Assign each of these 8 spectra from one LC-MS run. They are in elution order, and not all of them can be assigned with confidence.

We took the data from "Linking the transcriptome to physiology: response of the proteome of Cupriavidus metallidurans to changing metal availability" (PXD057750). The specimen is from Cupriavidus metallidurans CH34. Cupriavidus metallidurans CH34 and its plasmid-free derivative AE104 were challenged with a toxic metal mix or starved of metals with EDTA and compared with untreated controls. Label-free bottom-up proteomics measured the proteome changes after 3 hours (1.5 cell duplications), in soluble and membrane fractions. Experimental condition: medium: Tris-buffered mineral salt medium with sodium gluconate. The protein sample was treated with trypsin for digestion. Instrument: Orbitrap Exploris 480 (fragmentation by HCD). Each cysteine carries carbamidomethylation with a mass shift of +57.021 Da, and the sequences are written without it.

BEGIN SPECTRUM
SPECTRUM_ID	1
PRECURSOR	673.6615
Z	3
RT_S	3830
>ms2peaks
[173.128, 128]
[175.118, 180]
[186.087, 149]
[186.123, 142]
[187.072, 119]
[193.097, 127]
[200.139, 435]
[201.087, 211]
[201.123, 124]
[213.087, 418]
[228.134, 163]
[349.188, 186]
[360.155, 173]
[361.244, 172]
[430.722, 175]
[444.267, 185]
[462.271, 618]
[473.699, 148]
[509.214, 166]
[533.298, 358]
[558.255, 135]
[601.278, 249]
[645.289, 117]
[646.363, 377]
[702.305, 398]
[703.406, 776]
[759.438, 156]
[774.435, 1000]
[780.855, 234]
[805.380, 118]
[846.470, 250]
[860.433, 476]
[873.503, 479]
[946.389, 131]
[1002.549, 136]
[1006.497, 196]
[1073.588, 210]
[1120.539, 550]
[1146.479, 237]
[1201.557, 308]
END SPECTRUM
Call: GKGEDASGPM[Oxidation]AEVAGIGDTLK
Confidence: 99%
Modified residues: oxidation on M10 | Intensity explained: 47% | Protein: Serine--tRNA ligase (serS, Q1LQJ5)
Fragment annotation: 186.123 [b2], 187.072 [GE internal], 201.087 [AE internal], 228.134 [VAG internal], 361.244 [y3], 473.699 [b10(2+)], 509.214 [b11(2+)], 533.298 [y5], 558.255 [b6], 645.289 [b7], 702.305 [b8], 703.406 [y7], 774.435 [y8], 873.503 [y9], 946.389 [b10], 1002.549 [y10], 1073.588 [y11], 1146.479 [b12]

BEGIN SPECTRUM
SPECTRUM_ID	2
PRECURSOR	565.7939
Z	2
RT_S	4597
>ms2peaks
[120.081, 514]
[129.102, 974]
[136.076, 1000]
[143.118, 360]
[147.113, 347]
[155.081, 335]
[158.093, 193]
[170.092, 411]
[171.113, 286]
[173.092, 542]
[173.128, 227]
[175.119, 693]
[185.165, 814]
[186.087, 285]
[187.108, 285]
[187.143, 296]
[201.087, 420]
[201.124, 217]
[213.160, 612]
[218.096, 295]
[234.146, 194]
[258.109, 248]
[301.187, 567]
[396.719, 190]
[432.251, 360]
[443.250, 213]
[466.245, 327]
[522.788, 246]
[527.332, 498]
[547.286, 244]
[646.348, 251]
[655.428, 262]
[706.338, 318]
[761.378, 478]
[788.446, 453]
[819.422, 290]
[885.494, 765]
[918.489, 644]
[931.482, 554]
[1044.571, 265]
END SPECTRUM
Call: NMPGGMIALAR
Confidence: 90%
Modified residues: none | Intensity explained: 16% | Protein: Dihydroxy-acid dehydratase (ilvD, Q1LJJ9)
Fragment annotation: 158.093 [y1-17], 175.119 [y1], 218.096 [a2], 443.250 [y9(2+)], 788.446 [y8], 885.494 [y9]

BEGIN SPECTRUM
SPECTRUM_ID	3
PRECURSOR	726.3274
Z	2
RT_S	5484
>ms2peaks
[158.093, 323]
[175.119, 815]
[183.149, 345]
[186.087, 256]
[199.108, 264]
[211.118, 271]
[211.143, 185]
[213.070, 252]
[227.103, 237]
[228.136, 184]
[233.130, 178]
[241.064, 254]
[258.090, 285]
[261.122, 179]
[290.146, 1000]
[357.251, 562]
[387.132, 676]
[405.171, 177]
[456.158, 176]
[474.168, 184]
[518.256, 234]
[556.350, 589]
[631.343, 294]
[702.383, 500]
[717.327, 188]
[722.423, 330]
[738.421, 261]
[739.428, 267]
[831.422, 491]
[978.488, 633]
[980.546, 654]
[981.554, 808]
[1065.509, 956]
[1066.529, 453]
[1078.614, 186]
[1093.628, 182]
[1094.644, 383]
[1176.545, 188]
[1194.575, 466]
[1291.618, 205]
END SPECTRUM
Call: CPESFEALIDDR
Confidence: 99%
Modified residues: only the fixed ones | Intensity explained: 55% | Protein: O-acetylhomoserine/O-acetylserine sulfhydrylase (metY, Q1LEF8)
Fragment annotation: 158.093 [y1-17], 175.119 [y1], 199.108 [PE-28 internal], 227.103 [PE internal], 258.090 [b2], 290.146 [y2], 387.132 [b3], 405.171 [y3], 456.158 [b4-18], 474.168 [b4], 518.256 [y4], 631.343 [y5], 702.383 [y6], 717.327 [precursor-18(2+)], 831.422 [y7], 978.488 [y8], 1065.509 [y9], 1176.545 [y10-18], 1194.575 [y10], 1291.618 [y11]

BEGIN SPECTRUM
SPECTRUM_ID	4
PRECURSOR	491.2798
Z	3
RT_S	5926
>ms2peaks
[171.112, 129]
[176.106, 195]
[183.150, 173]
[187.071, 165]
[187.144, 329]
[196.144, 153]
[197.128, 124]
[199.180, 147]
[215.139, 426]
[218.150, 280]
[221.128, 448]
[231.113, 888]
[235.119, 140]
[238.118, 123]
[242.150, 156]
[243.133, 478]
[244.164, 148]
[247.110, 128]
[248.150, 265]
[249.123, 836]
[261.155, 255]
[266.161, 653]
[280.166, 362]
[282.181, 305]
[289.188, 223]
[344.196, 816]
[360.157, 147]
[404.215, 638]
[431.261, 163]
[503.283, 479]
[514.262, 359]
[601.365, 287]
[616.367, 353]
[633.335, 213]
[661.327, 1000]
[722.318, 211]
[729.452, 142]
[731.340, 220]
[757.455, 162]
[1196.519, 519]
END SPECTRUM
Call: DRELFPLAVAVNK
Confidence: 90%
Modified residues: none | Intensity explained: 27% | Protein: D-aminoacylase (N-acyl-D-amino-acid deacylase) (Rmet_4772, Q1LDZ2)
Fragment annotation: 242.150 [AVA internal], 249.123 [b4-17(2+)], 261.155 [y2], 282.181 [PLA internal], 431.261 [y4], 514.262 [b4], 601.365 [y6], 633.335 [a5], 661.327 [b5]

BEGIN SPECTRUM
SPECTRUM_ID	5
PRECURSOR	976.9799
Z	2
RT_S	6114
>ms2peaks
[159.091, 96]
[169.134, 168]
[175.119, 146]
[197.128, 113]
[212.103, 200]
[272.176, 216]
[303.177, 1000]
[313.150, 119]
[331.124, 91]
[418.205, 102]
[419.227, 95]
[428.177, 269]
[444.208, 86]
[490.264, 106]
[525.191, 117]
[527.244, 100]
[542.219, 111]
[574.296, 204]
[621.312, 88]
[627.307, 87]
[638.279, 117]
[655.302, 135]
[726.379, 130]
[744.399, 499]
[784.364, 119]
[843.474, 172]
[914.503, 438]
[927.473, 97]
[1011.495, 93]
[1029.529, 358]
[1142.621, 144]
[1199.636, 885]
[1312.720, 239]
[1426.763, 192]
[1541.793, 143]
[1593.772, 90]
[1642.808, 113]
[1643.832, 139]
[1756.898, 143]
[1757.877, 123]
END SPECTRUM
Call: WIDQAQSLNIYMAGASGK
Confidence: 90%
Modified residues: none | Intensity explained: 10% | Protein: Ribonucleoside-diphosphate reductase (nrdA, Q1LIR6)
Fragment annotation: 159.091 [imm(W)], 272.176 [a2], 419.227 [y5], 490.264 [y6], 621.312 [y7], 784.364 [y8], 1011.495 [y10]
Likely also present: VPNTDNLGLDAVGLGVDQR (2+, m/z 977.01): 175.119 [y1], 197.128 [b2], 303.177 [y2], 418.205 [y3], 527.244 [b5], 574.296 [y5], 744.399 [y7], 843.474 [y8], 914.503 [y9], 1142.621 [y11], 1199.636 [y12], 1312.720 [y13], 1426.763 [y14], 1541.793 [y15], 1756.898 [y17]

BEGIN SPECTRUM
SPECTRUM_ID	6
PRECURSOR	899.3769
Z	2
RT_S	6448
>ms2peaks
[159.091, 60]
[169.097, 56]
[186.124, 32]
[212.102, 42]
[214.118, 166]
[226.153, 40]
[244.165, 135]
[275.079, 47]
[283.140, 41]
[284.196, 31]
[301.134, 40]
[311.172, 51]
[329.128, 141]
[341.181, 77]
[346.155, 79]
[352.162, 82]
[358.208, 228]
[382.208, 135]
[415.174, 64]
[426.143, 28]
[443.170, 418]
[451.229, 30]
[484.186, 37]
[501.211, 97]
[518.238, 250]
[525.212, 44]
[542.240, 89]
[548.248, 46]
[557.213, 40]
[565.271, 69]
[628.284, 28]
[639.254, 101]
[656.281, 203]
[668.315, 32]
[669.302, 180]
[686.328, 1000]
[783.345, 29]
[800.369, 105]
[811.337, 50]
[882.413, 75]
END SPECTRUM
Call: EEWGGCLELWDM[Oxidation]EK
Confidence: 60%
Next best: another sequence or form (40%)
Fragment annotation: 159.091 [imm(W)], 484.186 [b4-18]

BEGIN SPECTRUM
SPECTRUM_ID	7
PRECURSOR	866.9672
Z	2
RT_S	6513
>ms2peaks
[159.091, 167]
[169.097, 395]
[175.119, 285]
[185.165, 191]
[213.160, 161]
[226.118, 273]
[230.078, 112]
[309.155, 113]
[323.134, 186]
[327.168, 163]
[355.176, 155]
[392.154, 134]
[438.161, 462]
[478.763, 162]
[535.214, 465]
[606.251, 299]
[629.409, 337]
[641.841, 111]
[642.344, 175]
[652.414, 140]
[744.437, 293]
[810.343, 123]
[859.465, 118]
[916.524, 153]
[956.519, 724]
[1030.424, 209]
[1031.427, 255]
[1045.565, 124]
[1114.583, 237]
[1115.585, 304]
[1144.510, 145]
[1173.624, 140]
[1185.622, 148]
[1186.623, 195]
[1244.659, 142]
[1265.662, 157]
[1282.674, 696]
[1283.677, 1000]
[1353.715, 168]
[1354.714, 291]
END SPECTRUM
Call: LVEFAQEYTPAVLPR
Confidence: 90%
Modified residues: none | Intensity explained: 13% | Protein: Ribonuclease G (rng, Q1LQB2)
Fragment annotation: 175.119 [y1], 185.165 [a2], 213.160 [b2], 652.414 [y6], 916.524 [y8], 1045.565 [y9], 1173.624 [y10], 1244.659 [y11]

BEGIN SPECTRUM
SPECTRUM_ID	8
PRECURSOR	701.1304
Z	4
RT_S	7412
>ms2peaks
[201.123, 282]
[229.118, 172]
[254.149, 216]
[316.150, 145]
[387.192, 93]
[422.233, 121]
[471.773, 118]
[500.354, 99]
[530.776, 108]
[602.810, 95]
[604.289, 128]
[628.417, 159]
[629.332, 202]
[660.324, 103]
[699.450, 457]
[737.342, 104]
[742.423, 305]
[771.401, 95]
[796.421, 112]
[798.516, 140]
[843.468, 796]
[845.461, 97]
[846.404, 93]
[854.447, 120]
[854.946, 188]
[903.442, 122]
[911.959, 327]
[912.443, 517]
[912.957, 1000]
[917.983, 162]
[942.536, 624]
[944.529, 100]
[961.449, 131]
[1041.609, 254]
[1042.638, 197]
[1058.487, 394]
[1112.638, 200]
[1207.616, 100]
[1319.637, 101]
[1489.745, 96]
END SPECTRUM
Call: ASLDSGPILLHWQGDVAVVTLNRPDK
Confidence: 90%
Modified residues: none | Intensity explained: 38% | Protein: Acyl-CoA hydratase (paaG, Q1LIJ1)
Fragment annotation: 254.149 [b3-18], 316.150 [SLD internal], 387.192 [b4], 422.233 [y7(2+)], 471.773 [y8(2+)], 629.332 [y5], 742.423 [y6], 843.468 [y7], 854.447 [b9], 917.983 [y16(2+)], 942.536 [y8], 1041.609 [y9], 1112.638 [y10]